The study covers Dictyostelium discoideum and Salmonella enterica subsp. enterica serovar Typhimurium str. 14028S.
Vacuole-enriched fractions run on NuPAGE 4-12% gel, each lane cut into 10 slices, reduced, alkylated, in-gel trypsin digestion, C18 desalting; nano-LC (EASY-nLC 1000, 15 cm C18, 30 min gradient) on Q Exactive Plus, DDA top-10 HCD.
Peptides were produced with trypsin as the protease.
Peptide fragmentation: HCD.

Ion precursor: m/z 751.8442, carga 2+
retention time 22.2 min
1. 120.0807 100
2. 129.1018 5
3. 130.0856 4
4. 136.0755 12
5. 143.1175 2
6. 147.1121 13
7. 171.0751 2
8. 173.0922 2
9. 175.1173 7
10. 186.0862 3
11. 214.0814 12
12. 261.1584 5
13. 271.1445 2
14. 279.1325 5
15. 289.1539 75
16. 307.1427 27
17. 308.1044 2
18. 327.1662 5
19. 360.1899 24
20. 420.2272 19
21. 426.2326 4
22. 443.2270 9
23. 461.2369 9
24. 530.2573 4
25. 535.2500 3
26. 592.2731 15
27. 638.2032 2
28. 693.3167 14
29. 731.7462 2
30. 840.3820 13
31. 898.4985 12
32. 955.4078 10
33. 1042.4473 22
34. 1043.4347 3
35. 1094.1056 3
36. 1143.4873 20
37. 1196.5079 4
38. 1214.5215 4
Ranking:
- (+27.99)-LFATSDFTGDLC(+57.02)K | 75%
Neutral mass: 1501.674 Da
Fragment ions:
* 120.0807 = Imm-F
* 129.1018 = y(1)-H2O
* 130.0856 = y(1)-NH3
* 147.1121 = y(1)
* 173.0922 = int. AT
* 261.1584 = a(2)
* 271.1445 = b(2)-H2O
* 289.1539 = b(2)
* 307.1427 = y(2)
* 360.1899 = b(3)
* 420.2272 = y(3)
* 443.2270 = b(4)-H2O
* 461.2369 = b(4)
* 530.2573 = b(5)-H2O
* 535.2500 = y(4)
* 592.2731 = y(5)
* 693.3167 = y(6)
* 840.3820 = y(7)
* 955.4078 = y(8)
* 1042.4473 = y(9)
* 1143.4873 = y(10)
* 1196.5079 = y(11)-H2O
* 1214.5215 = y(11)